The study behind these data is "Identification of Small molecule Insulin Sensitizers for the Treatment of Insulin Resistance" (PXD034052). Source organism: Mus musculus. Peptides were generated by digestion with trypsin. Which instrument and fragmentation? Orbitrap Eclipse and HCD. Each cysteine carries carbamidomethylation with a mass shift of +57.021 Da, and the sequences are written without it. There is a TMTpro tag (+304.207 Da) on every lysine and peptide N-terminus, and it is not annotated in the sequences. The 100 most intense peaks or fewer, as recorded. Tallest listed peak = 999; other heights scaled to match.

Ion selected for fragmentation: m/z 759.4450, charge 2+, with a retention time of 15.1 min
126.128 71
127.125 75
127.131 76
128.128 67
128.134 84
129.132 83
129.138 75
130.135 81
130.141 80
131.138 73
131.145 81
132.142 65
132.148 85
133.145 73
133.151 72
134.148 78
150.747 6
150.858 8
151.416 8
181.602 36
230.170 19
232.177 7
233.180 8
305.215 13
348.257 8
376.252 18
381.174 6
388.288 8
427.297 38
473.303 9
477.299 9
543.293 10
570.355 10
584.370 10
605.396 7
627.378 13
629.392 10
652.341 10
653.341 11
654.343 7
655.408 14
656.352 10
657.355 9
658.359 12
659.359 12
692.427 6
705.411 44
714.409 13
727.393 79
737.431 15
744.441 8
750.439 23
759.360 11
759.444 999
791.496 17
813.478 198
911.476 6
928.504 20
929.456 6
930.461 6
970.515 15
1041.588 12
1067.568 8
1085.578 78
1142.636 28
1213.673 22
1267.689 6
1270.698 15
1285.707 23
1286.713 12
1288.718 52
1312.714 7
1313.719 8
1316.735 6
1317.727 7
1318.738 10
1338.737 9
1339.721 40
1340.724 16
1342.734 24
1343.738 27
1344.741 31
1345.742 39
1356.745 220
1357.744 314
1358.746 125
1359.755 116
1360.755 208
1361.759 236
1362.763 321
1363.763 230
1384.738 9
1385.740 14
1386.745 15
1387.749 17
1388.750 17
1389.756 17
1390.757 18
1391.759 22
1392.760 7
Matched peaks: 605.40 y3, 692.43 y4, 791.50 y5, 928.50 y6, 1041.59 y7, 1142.64 y8, 376.25 b1, 477.30 b2, 727.39 b4, 970.52 b7, 1067.57 b8, 911.48 y6-NH3, 348.26 a1, 750.44 precursor-H2O(2+), 759.44 precursor(2+), 305.22 intact tag, 126.13 tag reporter, 127.13 tag reporter, 127.13 tag reporter, 128.13 tag reporter, 128.13 tag reporter, 129.13 tag reporter, 129.14 tag reporter, 130.14 tag reporter, 130.14 tag reporter, 131.14 tag reporter, 131.15 tag reporter, 132.14 tag reporter, 132.15 tag reporter, 133.15 tag reporter, 133.15 tag reporter, 134.15 tag reporter
Candidate: ATIDVSGPK with a sodium ion in place of a proton (+21.982 Da) (unlocalised)
Match confidence: low, 40%
Lower-ranked matches: -